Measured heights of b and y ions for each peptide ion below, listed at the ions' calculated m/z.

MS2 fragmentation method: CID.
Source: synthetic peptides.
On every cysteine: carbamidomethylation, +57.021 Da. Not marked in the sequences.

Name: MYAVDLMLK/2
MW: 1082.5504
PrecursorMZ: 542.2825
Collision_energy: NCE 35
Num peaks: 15
260.197 1 y_2
295.111 26 b_2
366.148 16 b_3
391.237 2 y_3
465.217 5 b_4
476.762 3 y_8^2
504.321 4 y_4
580.244 4 b_5
619.348 16 y_5
693.328 1 b_6
718.417 22 y_6
789.454 100 y_7
824.368 3 b_7
937.452 2 b_8
952.517 18 y_8

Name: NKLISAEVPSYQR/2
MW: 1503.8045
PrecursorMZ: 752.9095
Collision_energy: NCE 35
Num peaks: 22
243.145 8 b_2
303.178 2 y_2
356.229 24 b_3
466.241 5 y_3
469.313 32 b_4
476.777 2 b_9^2
518.757 2 y_9^2
553.273 4 y_4
556.345 7 b_5
627.382 14 b_6
650.326 92 y_5
695.888 8 y_12^2
855.493 52 b_8
878.437 34 y_7
949.474 26 y_8
952.546 1 b_9
1036.506 100 y_9
1039.578 3 b_10
1149.590 61 y_10
1202.642 2 b_11
1262.674 29 y_11
1330.700 3 b_12

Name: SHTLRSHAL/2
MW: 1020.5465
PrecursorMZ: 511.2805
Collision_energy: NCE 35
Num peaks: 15
203.139 3 y_2
225.098 41 b_2
326.146 6 b_3
340.198 3 y_3
410.215 31 b_7^2
427.230 5 y_4
439.230 3 b_4
445.733 100 b_8^2
467.764 9 y_8^2
583.331 9 y_5
595.331 12 b_5
682.363 4 b_6
696.415 25 y_6
797.463 51 y_7
819.422 6 b_7

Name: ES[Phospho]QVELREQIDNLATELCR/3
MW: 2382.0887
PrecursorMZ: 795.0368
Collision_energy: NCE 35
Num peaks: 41
335.150 9 y_2
339.666 2 y_5^2
375.184 2 y_6^2
425.107 2 b_3
431.726 2 y_7^2
448.234 23 y_3
461.705 1 b_7^2
488.748 2 y_8^2
524.175 4 b_4
546.261 2 y_9^2
577.276 25 y_4
590.256 7 b_9^2
646.798 17 b_10^2
653.218 4 b_5
666.832 6 y_11^2
678.324 67 y_5
704.311 19 b_11^2
731.354 23 y_12^2
749.361 100 y_6
761.333 21 b_12^2
766.302 50 b_6
809.404 45 y_13^2
817.875 9 b_13^2
853.393 10 b_14^2
862.445 12 y_7
865.946 26 y_14^2
903.917 4 b_15^2
922.403 14 b_7
930.468 22 y_15^2
968.438 5 b_16^2
976.488 12 y_8
980.002 7 y_16^2
1024.980 7 b_17^2
1044.031 5 y_17^2
1051.446 3 b_8
1091.515 15 y_9
1104.996 2 b_18^2
1179.504 1 b_9
1204.599 6 y_10
1292.588 2 b_10
1407.615 1 b_11

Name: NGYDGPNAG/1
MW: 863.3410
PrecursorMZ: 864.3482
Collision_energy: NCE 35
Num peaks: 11
335.135 2 b_3
358.172 26 y_4
415.194 49 y_5
450.162 4 b_4
507.183 4 b_5
530.221 35 y_6
604.236 2 b_6
693.284 13 y_7
718.279 17 b_7
750.305 16 y_8
789.316 100 b_8

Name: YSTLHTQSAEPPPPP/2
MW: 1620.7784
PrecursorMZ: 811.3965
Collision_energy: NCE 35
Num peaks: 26
213.123 1 y_2
310.176 16 y_3
352.150 10 b_3
407.229 13 y_4
465.234 8 b_4
504.282 60 y_5
602.293 3 b_5
608.286 1 b_11^2
633.324 8 y_6
656.812 2 b_12^2
686.349 2 y_13^2
703.341 5 b_6
704.361 3 y_7
705.338 8 b_13^2
729.865 1 y_14^2
753.865 12 b_14^2
791.393 3 y_8
831.400 3 b_7
918.432 2 b_8
919.452 1 y_9
989.469 9 b_9
1020.500 2 y_10
1118.511 100 b_10
1215.564 7 b_11
1312.617 5 b_12
1409.670 4 b_13

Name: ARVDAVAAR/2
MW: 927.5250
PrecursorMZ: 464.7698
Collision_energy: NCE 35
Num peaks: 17
175.119 29 y_1
228.146 13 b_2
246.156 3 y_2
317.193 11 y_3
327.214 3 b_3
342.195 3 b_7^2
351.201 1 y_7^2
416.262 13 y_4
429.251 7 y_8^2
442.241 100 b_4
487.299 93 y_5
513.278 9 b_5
602.326 32 y_6
612.346 23 b_6
683.383 30 b_7
701.394 46 y_7
754.421 39 b_8

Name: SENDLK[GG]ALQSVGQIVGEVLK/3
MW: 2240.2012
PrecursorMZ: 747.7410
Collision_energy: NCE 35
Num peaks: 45
260.197 5 y_2
331.125 1 b_3
359.265 6 y_3
401.190 1 b_6^2
443.274 2 y_8^2
446.152 6 b_4
471.785 4 y_9^2
488.308 14 y_4
493.251 2 b_8^2
521.319 5 y_10^2
545.329 40 y_5
557.280 9 b_9^2
559.236 19 b_5
564.835 5 y_11^2
600.796 4 b_10^2
628.864 13 y_12^2
644.398 58 y_6
650.331 17 b_11^2
678.841 9 b_12^2
685.406 8 y_13^2
720.925 15 y_14^2
757.482 16 y_7
799.413 30 b_14^2
801.374 13 b_6
841.994 17 y_15^2
848.947 23 b_15^2
872.411 9 b_7
877.458 7 b_16^2
885.540 19 y_8
898.536 12 y_16^2
941.979 5 b_17^2
942.562 100 y_9
956.049 2 y_17^2
985.495 18 b_8
991.513 7 b_18^2
1013.071 24 y_18^2
1041.630 8 y_10
1048.055 16 b_19^2
1077.592 1 y_19^2
1113.553 9 b_9
1128.662 9 y_11
1200.585 2 b_10
1256.721 2 y_12
1299.654 3 b_11
1356.675 2 b_12